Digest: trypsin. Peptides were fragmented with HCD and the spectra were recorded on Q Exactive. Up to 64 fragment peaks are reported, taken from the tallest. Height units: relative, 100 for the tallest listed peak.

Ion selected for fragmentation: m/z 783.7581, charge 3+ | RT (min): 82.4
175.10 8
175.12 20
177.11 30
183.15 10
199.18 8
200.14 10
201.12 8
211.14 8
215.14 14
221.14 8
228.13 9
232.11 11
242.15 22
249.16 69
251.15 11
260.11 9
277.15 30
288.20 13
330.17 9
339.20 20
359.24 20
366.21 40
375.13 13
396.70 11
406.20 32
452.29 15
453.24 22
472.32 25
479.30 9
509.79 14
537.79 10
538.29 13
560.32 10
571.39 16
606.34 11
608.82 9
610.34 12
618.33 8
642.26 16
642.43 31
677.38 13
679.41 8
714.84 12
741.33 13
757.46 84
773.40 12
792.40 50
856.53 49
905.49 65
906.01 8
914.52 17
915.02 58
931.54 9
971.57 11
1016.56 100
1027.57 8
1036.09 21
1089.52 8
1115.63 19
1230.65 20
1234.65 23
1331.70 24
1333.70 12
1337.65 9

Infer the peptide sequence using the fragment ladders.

Precursor (3+) at m/z 783.7581: neutral mass 2348.252 Da.

Starting from water plus a proton (19.018), the y series reads from the C-terminus:
y1 175.12: +156.10 = R
y2 288.20: +113.08 = L/I
y3 359.24: +71.04 = A
y4 472.32: +113.08 = L/I
y5 571.39: +99.07 = V
y6 642.43: +71.04 = A
y7 757.46: +115.03 = D
y8 856.53: +99.07 = V
y9 1016.56: +160.03 = C(+57.02)
y10 1115.63: +99.07 = V
y11 1230.65: +115.02 = D
y12 1331.70: +101.05 = T
The gap from the last y ion to the whole peptide (MH+) is 1017.56, which corresponds to a stretch of undetermined residues

Reading the b ions from the N-terminus, with a proton (1.007) as the start:
b2 251.15: +250.14 = maybe H + L/I; order not shown
b(n) 606.34: +355.19 = a stretch of undetermined residues
b(n) 677.38: +71.04 = A
b(n) 792.40: +115.02 = D
b(n) 905.49: +113.09 = L/I
b(n) 1234.65: +329.16 = a stretch of undetermined residues
b(n) 1333.70: +99.05 = V

Across the two ladders, b 905.49 to the complement of y 1331.70: 113.08 = L/I

Reading, N- to C-terminus: [250.14 Da][355.19 Da]ADLLTDVC[Carbamidomethyl]VDAVLALR (unresolved stretches are given as masses). Read L as L or I.

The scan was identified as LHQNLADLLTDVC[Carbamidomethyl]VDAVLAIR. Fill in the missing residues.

250.14 Da is LH, whose residues add up to 250.143.
355.19 Da is QNL, whose residues add up to 355.186.
Its calculated mass is 2348.252 Da, and the precursor gives 2348.252.

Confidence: 99%
Labelled peaks:
175.12  y1
288.20  y2
359.24  y3
472.32  y4
571.39  y5
642.43  y6
757.46  y7
856.53  y8
1016.56  y9
1115.63  y10
1230.65  y11
1331.70  y12
251.15  b2
606.34  b5
677.38  b6
792.40  b7
396.70  b7++
905.49  b8
453.24  b8++
509.79  b9++
1234.65  b11
1333.70  b12
608.82  b11-H2O++
200.14  int(NL-CO)
215.14  int(LT)
228.13  int(NL)
232.11  int(VC[Carbamidomethyl]-CO)
260.11  int(VC[Carbamidomethyl])
330.17  int(LTD)
375.13  int(DVC[Carbamidomethyl])